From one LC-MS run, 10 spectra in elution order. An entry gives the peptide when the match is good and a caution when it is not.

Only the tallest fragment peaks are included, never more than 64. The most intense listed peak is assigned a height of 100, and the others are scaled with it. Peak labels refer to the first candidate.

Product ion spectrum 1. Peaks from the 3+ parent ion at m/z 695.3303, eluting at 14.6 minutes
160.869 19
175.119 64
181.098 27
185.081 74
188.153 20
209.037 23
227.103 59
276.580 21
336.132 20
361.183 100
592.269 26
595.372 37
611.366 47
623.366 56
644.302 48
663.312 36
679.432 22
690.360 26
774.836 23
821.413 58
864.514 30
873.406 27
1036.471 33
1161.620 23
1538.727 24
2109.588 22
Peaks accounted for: y1 (175.119) | y3^2 (181.098) | y3 (361.183) | y6 (644.302) | b7 (821.413) | y9 (873.406) | y10 (1036.471)
Likeliest peptide: MPAERVHPEYAGTPADGER at M+1
Chance of being right: 0.90
Also possible: n/a
Molecular formula: C88H135N27O30S | Cleavages seen: 6 of 18

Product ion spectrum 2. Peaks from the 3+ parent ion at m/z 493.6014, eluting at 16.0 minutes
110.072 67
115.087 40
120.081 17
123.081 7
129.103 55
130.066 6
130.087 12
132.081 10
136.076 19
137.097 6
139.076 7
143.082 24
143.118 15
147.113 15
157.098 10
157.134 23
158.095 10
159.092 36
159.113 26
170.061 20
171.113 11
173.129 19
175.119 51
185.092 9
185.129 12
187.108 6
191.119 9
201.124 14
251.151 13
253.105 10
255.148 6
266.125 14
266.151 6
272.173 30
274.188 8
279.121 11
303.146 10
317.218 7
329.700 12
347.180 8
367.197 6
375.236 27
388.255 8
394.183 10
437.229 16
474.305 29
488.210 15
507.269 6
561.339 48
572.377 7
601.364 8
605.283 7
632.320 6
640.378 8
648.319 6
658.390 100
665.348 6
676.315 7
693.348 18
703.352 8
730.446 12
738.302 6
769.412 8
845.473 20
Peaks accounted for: imm H (110.072) | internal PS-CO (157.098) | y1-NH3 (158.095) | imm W (159.092) | internal SV-CO (159.113) | internal VT-CO (173.129) | y1 (175.119) | internal PS (185.092) | internal SV (187.108) | internal VT (201.124) | internal LH (251.151) | internal HQ (266.125) | a2 (272.173) | y2 (274.188) | b5-NH3^2 (303.146) | y6^2 (329.700) | b6^2 (347.180) | y3 (375.236) | internal HQGA (394.183) | b3 (437.229) | y4 (474.305) | y5 (561.339) | b5-NH3 (605.283) | y6-H2O (640.378) | y6 (658.390) | b6-NH3 (676.315) | b6 (693.348)
Likeliest peptide: WLHQGAQPSVTVR
Chance of being right: 0.99
Also possible: n/a
Molecular formula: C66H103N21O18 | Cleavages seen: 8 of 12 | Cleavage: one end was not made by the enzyme

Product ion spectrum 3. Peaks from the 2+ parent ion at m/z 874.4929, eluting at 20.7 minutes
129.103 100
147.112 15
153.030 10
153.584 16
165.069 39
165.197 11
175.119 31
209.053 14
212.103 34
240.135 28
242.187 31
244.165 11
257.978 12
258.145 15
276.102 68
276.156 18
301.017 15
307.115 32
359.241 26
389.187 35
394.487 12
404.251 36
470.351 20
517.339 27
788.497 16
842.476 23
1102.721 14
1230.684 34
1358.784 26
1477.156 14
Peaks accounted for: y1-H2O (129.103) | y1 (147.112) | b2-CH4SO (212.103) | y2-H2O (258.145) | b2 (276.102) | y2 (276.156) | b3 (389.187) | y3 (404.251) | y4 (517.339) | y7 (788.497) | y11 (1230.684) | y12 (1358.784)
Likeliest peptide: M[+15.9949]QIKAEEISAIIKEK at M+1
Chance of being right: 0.99
Also possible: n/a
Molecular formula: C76H135N19O25S | Cleavages seen: 8 of 14

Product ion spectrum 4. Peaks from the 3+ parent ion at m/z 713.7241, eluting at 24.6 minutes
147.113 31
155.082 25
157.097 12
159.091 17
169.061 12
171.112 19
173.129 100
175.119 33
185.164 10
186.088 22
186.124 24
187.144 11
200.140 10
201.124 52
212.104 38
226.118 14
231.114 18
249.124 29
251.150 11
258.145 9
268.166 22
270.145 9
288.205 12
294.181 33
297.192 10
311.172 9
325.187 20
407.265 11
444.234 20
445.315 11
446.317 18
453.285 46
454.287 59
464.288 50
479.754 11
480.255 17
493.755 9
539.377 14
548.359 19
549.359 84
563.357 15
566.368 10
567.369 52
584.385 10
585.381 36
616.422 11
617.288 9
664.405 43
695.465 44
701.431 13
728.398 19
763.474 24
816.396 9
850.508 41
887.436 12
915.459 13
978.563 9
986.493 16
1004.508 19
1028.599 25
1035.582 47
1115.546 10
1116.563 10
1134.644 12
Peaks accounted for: y1 (147.113) | a2 (249.124) | internal TVG (258.145) | y2 (294.181) | y3 (407.265) | y4 (464.288) | b9-H2O^2 (493.755) | y5 (563.357) | y6 (664.405) | y7 (763.474) | b7-H2O (816.396) | y8 (850.508) | b8-H2O (915.459) | y9 (978.563) | b9-H2O (986.493) | b9 (1004.508) | y10 (1035.582) | y11 (1134.644)
Likeliest peptide: EFKKDGEVAVGQSVTVGIFK at M+1
Chance of being right: 0.99
Also possible: n/a
Molecular formula: C97H156N24O30 | Cleavages seen: 11 of 19

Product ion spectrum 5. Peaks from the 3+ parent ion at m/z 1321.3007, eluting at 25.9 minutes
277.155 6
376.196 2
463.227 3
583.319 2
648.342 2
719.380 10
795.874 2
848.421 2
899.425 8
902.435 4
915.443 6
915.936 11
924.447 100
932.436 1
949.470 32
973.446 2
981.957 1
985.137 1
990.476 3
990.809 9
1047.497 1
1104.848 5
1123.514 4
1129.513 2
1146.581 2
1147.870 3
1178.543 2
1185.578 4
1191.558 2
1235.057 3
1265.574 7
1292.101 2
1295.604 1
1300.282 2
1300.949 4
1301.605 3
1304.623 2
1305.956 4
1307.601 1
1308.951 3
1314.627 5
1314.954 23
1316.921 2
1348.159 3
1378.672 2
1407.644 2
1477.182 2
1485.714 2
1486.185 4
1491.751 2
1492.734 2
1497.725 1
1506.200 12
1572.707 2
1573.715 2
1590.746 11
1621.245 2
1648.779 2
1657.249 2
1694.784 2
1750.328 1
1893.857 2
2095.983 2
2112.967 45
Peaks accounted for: b2 (277.155) | y3 (376.196) | y4 (463.227) | y6 (648.342) | y7 (719.380) | y15^2 (795.874) | y8 (848.421) | y17-H2O^2 (915.443) | y17-NH3^2 (915.936) | y17^2 (924.447) | y9-NH3 (932.436) | y9 (949.470) | y18-NH3^2 (973.446) | y18^2 (981.957) | b9 (990.476) | b10 (1146.581) | y11 (1178.543) | b22^2 (1185.578) | y23^2 (1191.558) | y24^2 (1235.057) | y12 (1265.574) | prec-H2O^3 (1314.627) | prec-NH3^3 (1314.954) | b25^2 (1348.159) | b12 (1378.672) | y27^2 (1407.644) | y28-NH3^2 (1477.182) | y28^2 (1485.714) | b13 (1491.751) | b28^2 (1506.200) | y15-H2O (1572.707) | y15-NH3 (1573.715) | y15 (1590.746) | b30^2 (1621.245) | b20-NH3 (2095.983) | b20 (2112.967)
Likeliest peptide: YLIEEGGIDRTMISAGGYADTRPVESNDTEAGKSSNR at M+2
Chance of being right: 0.90
Also possible: n/a
Molecular formula: C164H263N49O63S | Cleavages seen: 17 of 36

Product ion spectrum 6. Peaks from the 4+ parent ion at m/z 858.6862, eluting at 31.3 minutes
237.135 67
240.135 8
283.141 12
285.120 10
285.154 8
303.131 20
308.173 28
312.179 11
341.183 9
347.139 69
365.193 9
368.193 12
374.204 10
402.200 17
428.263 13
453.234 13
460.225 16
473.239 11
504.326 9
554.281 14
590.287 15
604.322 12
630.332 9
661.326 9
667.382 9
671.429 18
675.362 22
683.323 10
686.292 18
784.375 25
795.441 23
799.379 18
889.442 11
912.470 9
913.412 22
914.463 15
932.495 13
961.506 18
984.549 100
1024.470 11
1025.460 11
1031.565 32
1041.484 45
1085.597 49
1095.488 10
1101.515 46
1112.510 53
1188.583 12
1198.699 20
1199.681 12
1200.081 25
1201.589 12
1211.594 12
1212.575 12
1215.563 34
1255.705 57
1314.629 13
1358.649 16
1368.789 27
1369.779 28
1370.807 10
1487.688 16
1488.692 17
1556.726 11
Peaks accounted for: b2 (237.135) | internal PAA (240.135) | b3 (308.173) | y2 (312.179) | b4 (365.193) | y4 (554.281) | b7 (604.322) | b8 (675.362) | y5 (683.323) | y6 (784.375) | y7 (913.412) | b10 (932.495) | b11 (1031.565) | y9-NH3 (1095.488) | y9 (1112.510) | y21^2 (1200.081) | y11 (1358.649) | y12 (1487.688) | y12+i (1488.692)
Likeliest peptide: VHAGPAAAKEVPPSSTTDLIEFVAQETEQNHR at M+2
Chance of being right: 0.99
Also possible: n/a
Molecular formula: C148H233N43O51 | Cleavages seen: 15 of 31

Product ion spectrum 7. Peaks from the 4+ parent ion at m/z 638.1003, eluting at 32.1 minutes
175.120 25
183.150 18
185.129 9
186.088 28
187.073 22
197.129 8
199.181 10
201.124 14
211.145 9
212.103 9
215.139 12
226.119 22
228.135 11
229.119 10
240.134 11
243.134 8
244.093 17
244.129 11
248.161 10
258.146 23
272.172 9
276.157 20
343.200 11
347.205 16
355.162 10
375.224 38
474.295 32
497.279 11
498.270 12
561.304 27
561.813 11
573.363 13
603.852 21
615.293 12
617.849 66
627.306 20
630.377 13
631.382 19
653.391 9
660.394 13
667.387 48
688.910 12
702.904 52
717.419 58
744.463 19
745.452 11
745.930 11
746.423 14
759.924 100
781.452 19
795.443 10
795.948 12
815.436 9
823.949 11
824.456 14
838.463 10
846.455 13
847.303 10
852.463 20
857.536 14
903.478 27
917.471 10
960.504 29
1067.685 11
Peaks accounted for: internal PI-CO (183.150) | internal AL (185.129) | internal AN (186.088) | internal GE (187.073) | internal VE-CO (201.124) | internal PI (211.145) | internal LE-CO (215.139) | internal GSV-H2O (226.119) | internal VE (229.119) | internal LE (243.134) | internal GGE (244.093) | internal GSV (244.129) | y2-H2O (258.146) | y2 (276.157) | internal GSVV (343.200) | y3 (375.224) | y4 (474.295) | b8^2 (497.279) | b4 (498.270) | b9^2 (561.304) | y5 (573.363) | b10^2 (617.849) | b5 (627.306) | y6 (660.394) | b11^2 (667.387) | b12^2 (702.904) | y7 (717.419) | b13^2 (759.924) | b14^2 (795.443) | b14^2+i (795.948) | b15-NH3^2 (815.436) | b15^2 (823.949) | b15^2+i (824.456) | y8 (846.455) | b16^2 (852.463) | y9 (903.478) | y10 (960.504)
Likeliest peptide: [+27.9949]-RALEEPIRQIVANAGGEGSVVVEK
Chance of being right: 0.70
Also possible: anything else 0.30

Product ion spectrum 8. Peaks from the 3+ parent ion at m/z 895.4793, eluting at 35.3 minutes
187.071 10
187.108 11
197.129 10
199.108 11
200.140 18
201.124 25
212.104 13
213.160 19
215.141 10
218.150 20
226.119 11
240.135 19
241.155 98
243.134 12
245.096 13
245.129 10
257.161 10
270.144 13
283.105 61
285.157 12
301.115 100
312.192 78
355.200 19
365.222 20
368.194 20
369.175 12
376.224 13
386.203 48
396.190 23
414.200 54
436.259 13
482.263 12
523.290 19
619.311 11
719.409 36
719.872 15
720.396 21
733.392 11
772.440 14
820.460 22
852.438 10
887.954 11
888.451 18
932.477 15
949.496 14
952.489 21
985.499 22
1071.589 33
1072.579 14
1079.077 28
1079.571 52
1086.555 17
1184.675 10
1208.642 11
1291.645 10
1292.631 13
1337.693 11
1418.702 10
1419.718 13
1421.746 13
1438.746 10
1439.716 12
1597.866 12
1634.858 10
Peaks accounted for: b2 (187.071) | y2-H2O (200.140) | y2-NH3 (201.124) | y2 (218.150) | b3-H2O (283.105) | internal GNL (285.157) | b3 (301.115) | internal PVSA (355.200) | y3 (365.222) | a4 (386.203) | b4-H2O (396.190) | b4 (414.200) | y4 (436.259) | y5 (523.290) | y7 (719.409) | b7-NH3 (720.396) | internal PLYREI (772.440) | y8 (820.460) | b16^2 (932.477) | y9 (949.496) | y19^2 (1079.077) | y19^2+i (1079.571) | y10 (1086.555) | b14 (1597.866)
Likeliest peptide: EGNLIPLYREILADHETPVSAFAK at M+1
Chance of being right: 0.99
Also possible: n/a
Molecular formula: C122H191N31O37 | Cleavages seen: 12 of 23

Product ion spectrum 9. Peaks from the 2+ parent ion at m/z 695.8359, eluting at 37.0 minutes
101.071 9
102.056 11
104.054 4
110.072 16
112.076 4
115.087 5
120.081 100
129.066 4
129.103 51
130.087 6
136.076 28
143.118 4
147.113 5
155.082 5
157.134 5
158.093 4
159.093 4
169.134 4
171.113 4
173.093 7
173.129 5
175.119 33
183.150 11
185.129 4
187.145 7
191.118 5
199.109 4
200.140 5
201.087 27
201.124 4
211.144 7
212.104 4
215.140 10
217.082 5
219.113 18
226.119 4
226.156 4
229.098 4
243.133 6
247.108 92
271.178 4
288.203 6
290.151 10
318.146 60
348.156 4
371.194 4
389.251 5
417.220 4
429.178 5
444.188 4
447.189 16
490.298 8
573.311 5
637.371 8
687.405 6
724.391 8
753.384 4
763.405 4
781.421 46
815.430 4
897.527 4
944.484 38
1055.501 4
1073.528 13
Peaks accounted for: imm E (102.056) | imm F (120.081) | imm Y (136.076) | y1-NH3 (158.093) | internal AE-CO (173.093) | y1 (175.119) | internal TL-CO (187.145) | internal AE (201.087) | internal TL (215.140) | a2 (219.113) | b2-H2O (229.098) | b2 (247.108) | y2-NH3 (271.178) | y2 (288.203) | a3 (290.151) | b3 (318.146) | internal FAE (348.156) | y3 (389.251) | b4-H2O (429.178) | b4 (447.189) | y4 (490.298) | y5 (637.371) | y7-H2O (763.405) | y7 (781.421) | y8 (944.484) | y9 (1073.528)
Likeliest peptide: [+27.9949]-AFAEYGSFTTLR
Chance of being right: 0.85
Also possible: anything else 0.15
Molecular formula: C64H91N15O20 | Cleavages seen: 9 of 11

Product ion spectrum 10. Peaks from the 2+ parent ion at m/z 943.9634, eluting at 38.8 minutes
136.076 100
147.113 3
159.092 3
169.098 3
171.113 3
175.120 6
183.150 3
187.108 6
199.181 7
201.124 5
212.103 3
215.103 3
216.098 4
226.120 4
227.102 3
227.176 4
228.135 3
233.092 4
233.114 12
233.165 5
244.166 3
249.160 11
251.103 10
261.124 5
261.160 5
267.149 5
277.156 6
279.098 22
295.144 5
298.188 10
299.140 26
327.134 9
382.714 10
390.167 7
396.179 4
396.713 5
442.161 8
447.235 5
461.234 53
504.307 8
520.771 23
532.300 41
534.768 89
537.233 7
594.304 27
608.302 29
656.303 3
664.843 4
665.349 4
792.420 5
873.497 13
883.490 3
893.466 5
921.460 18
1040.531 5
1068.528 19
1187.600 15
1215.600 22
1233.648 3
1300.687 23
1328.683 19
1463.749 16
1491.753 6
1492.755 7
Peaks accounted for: imm Y (136.076) | y2-H2O (215.103) | y2 (233.114) | internal FL-CO (233.165) | internal LY-CO (249.160) | internal YD-CO (251.103) | internal PY (261.124) | internal FL (261.160) | internal FF-CO (267.149) | internal LY (277.156) | internal YD (279.098) | internal FF (295.144) | b2 (298.188) | internal YY-CO (299.140) | internal YY (327.134) | internal PYE (390.167) | y3 (396.179) | internal YYD (442.161) | b7^2 (461.234) | a4 (504.307) | b4 (532.300) | b8^2 (534.768) | internal PYEF (537.233) | b9^2 (608.302) | b10^2 (664.843) | b10^2+i (665.349) | b6 (792.420) | a7 (893.466) | b7 (921.460) | a8 (1040.531) | b8 (1068.528) | a9 (1187.600) | b9 (1215.600) | a10 (1300.687) | b10 (1328.683) | a11 (1463.749) | b11 (1491.753) | b11+i (1492.755)
Likeliest peptide: [+27.9949]-LRPHPYEFFLYYDV
Chance of being right: 0.85
Also possible: anything else 0.15
Molecular formula: C94H123N19O23 | Cleavages seen: 9 of 13

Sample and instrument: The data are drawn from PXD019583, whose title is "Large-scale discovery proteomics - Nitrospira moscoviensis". Organism: Nitrospira moscoviensis. Recorded for this sample: strain: M-1; genome: NZ_CP011801.1; material: cells; medium: NOB mineral salts medium with nitrite; setting: membrane bioreactor, steady state; extract: membrane protein fraction (DDM solubilised). Digestion enzyme: trypsin. Acquired on Q Exactive.